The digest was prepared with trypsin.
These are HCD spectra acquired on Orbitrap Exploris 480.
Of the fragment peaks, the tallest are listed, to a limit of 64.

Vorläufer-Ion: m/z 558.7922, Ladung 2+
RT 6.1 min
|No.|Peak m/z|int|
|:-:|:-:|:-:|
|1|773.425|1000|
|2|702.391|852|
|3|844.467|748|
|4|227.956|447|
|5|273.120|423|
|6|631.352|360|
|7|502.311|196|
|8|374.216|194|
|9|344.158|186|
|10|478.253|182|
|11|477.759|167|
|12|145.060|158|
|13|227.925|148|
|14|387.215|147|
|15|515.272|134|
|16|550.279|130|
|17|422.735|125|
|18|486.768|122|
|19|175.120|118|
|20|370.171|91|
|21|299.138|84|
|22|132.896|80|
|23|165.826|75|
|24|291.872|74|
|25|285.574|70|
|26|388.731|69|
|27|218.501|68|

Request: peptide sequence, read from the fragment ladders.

Charge 2+ and m/z 558.7922 put the neutral mass of the precursor at 1115.570 Da.

y ions read from the C-terminal end; the starting point is water plus a proton (19.018):
y1 175.120: +156.102 = R
y3 374.216: +199.096 = a gap, perhaps A + Q
y4 502.311: +128.095 = K
y5 631.352: +129.041 = E
y6 702.391: +71.039 = A
y7 773.425: +71.034 = A
y8 844.467: +71.042 = A
The whole peptide (MH+) lies 272.11 above the last y ion, matching unidentified residues

With a proton (1.007) as the starting point, the b ladder from the N-terminus reads:
b2 145.060: +144.053 = a gap, perhaps G + S
b3 273.120: +128.060 = Q
b4 344.158: +71.038 = A

These steps get as far as (144.053 Da)QAAAEK(199.096 Da)R, leaving the gaps open.

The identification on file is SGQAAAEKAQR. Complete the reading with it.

144.053: SG, 144.053 by calculation
199.096: AQ, 199.096 by calculation
Calculated mass 1115.568 Da; observed 1115.570 Da.

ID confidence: near certain, 99%
Assigned peaks: [(145.060, "b2+"), (175.120, "y1+"), (273.120, "b3+"), (344.158, "b4+"), (374.216, "y3+"), (387.215, "y7++"), (422.735, "y8++"), (477.759, "y9-H2O++"), (478.253, "y9-NH3++"), (486.768, "y9++"), (502.311, "y4+"), (515.272, "y10++"), (550.279, "parent-NH3++"), (631.352, "y5+"), (702.391, "y6+"), (773.425, "y7+"), (844.467, "y8+")]